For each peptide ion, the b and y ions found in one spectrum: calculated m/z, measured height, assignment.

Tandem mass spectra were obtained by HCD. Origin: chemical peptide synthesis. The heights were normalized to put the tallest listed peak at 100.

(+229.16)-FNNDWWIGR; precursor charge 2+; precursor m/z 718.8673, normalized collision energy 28
[1262.616, 6] b8; [1205.594, 7] b7; [1092.510, 11] b6; [1060.496, 9] y8; [906.431, 14] b5; [720.351, 100] b4; [717.383, 97] y5; [531.304, 7] y4; [491.282, 4] b2; [377.239, 9] b1
[345.224, 4] y3; [232.140, 6] y2; [175.119, 15] y1

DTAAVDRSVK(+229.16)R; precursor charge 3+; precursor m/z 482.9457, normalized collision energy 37
[636.859, 24] b10^2; [615.878, 52] y9^2; [580.359, 42] y8^2; [544.841, 18] y7^2; [437.793, 34] y5^2; [359.742, 15] y4^2; [359.156, 15] b4; [316.226, 11] y3^2; [288.119, 17] b3; [217.082, 47] b2
[175.119, 100] y1

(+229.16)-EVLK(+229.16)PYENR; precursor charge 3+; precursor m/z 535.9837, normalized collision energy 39
[716.416, 17] b8^2; [678.321, 23] y5; [659.395, 30] b7^2; [624.369, 13] y8^2; [594.873, 17] b6^2; [574.835, 10] y7^2; [571.365, 13] b3; [518.293, 7] y6^2; [464.815, 97] b4^2; [458.281, 23] b2
[359.213, 33] b1; [289.162, 100] y2; [175.119, 53] y1

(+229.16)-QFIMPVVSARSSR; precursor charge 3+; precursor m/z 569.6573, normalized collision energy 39
[1349.736, 2] y12; [1202.667, 2] y11; [1089.583, 6] y10; [958.543, 23] y9; [945.543, 12] b6; [861.490, 2] y8; [846.474, 3] b5; [766.926, 15] b12^2; [762.422, 11] y7; [749.422, 72] b4
[679.894, 5] b10^2; [675.372, 35] y12^2; [663.353, 11] y6; [618.381, 100] b3; [576.321, 4] y5; [545.295, 25] y10^2; [505.297, 89] b2; [479.775, 43] y9^2; [381.714, 7] y7^2; [358.229, 53] b1
[349.183, 16] y3; [332.180, 5] y6^2; [288.664, 7] y5^2; [262.151, 4] y2; [175.119, 52] y1; [120.081, 18] imm. F

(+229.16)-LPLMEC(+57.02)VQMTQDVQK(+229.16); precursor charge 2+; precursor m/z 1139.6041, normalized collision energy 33
[1935.954, 9] y14; [1675.806, 6] b12; [1465.734, 11] y10; [1331.672, 5] b9; [1305.703, 7] y9; [1206.635, 17] y8; [1200.632, 10] b8; [1078.576, 22] y7; [1072.573, 8] b7; [973.505, 12] b6
[968.481, 18] y14^2; [947.536, 20] y6; [846.488, 11] y5; [813.474, 13] b5; [718.430, 13] y4; [684.432, 10] b4; [603.403, 36] y3; [553.391, 15] b3; [504.334, 22] y2; [440.307, 6] b2
[376.276, 26] y1; [343.254, 100] b1

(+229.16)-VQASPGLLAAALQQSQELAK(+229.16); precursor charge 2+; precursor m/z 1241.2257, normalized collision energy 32
[1954.117, 1] y17; [1867.085, 7] y16; [1713.011, 1] y14; [1599.927, 4] y13; [1577.921, 3] b14; [1486.843, 10] y12; [1449.863, 5] b13; [1415.806, 10] y11; [1344.768, 12] y10; [1321.804, 8] b12
[1273.731, 13] y9; [1208.720, 14] b11; [1160.647, 15] y8; [1137.683, 17] b10; [1077.110, 2] y19^2; [1066.646, 18] b9; [1032.589, 14] y7; [995.609, 23] b8; [977.562, 1] y17^2; [934.046, 9] y16^2
[904.530, 21] y6; [882.525, 24] b7; [817.498, 8] y5; [769.441, 9] b6; [689.440, 13] y4; [615.366, 100] b4; [560.397, 26] y3; [528.334, 46] b3; [457.297, 37] b2; [447.313, 31] y2
[376.276, 46] y1; [329.239, 34] b1

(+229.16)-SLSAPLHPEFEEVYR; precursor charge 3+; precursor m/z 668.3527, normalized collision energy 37
[1415.695, 3] y11; [1205.559, 4] y9; [1068.500, 100] y8; [971.447, 19] y7; [935.551, 7] b7; [842.404, 30] y6; [798.492, 76] b6; [783.904, 5] b12^2; [695.336, 7] y5; [685.408, 23] b5
[654.861, 4] b10^2; [603.283, 3] y9^2; [588.355, 78] b4; [566.293, 10] y4; [534.753, 9] y8^2; [517.318, 21] b3; [468.279, 8] b7^2; [437.251, 7] y3; [430.286, 9] b2; [338.182, 4] y2
[317.202, 4] b1; [175.119, 26] y1

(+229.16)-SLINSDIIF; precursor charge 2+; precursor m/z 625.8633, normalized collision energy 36
[972.556, 17] b7; [859.472, 100] b6; [744.445, 3] b5; [657.413, 7] b4; [543.370, 19] b3; [430.286, 11] b2; [317.202, 2] b1; [279.170, 5] y2; [166.086, 4] y1

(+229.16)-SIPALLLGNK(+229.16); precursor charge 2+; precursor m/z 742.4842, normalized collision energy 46
[1054.682, 4] y8; [957.629, 1] y7; [886.592, 2] y6; [824.544, 3] b6; [773.508, 7] y5; [711.460, 12] b5; [660.424, 13] y4; [598.376, 18] b4; [547.340, 22] y3; [527.339, 4] b3
[490.319, 7] y2; [430.286, 33] b2; [376.276, 16] y1; [317.202, 100] b1

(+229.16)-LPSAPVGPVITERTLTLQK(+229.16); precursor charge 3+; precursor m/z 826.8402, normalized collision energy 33
[1390.814, 1] b12; [1160.724, 6] b10; [1068.633, 93] y18^2; [1052.122, 2] b18^2; [1047.640, 2] b9; [1020.107, 3] y17^2; [976.591, 4] y16^2; [941.072, 21] y15^2; [932.598, 3] y6; [892.546, 1] y14^2
[881.027, 2] b15^2; [851.519, 3] b7; [843.012, 7] y13^2; [831.550, 2] y5; [814.501, 4] y12^2; [794.497, 5] b6; [773.961, 3] b13^2; [718.466, 3] y4; [716.440, 1] y10^2; [659.898, 1] y9^2
[617.418, 3] y3; [598.376, 11] b4; [544.853, 9] y7^2; [527.339, 3] b3; [504.334, 5] y2; [440.307, 2] b2; [376.276, 9] y1; [343.254, 100] b1

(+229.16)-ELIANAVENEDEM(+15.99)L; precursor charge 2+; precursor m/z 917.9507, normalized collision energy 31
[1556.764, 10] b12; [1427.722, 15] b11; [1312.695, 23] b10; [1183.652, 12] b9; [1069.609, 50] b8; [940.567, 82] b7; [841.498, 100] b6; [770.461, 47] b5; [656.418, 34] b4; [585.381, 49] b3
[472.297, 29] b2; [408.180, 6] y3; [359.213, 15] b1; [279.137, 47] y2

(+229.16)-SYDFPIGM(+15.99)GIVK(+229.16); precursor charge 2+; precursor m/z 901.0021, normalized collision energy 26
[1425.729, 11] b11; [1326.660, 6] b10; [1321.739, 4] y10; [1213.576, 2] b9; [1206.712, 46] y9; [1156.555, 5] b8; [1059.643, 30] y8; [1009.519, 5] b7; [962.591, 2] y7; [952.498, 16] b6
[849.507, 15] y6; [839.414, 3] b5; [792.485, 2] y5; [742.361, 43] b4; [645.450, 9] y4; [603.860, 2] y9^2; [595.292, 100] b3; [588.428, 2] y3; [530.325, 4] y8^2; [480.266, 8] b2
[475.344, 14] y2; [376.276, 30] y1; [317.202, 7] b1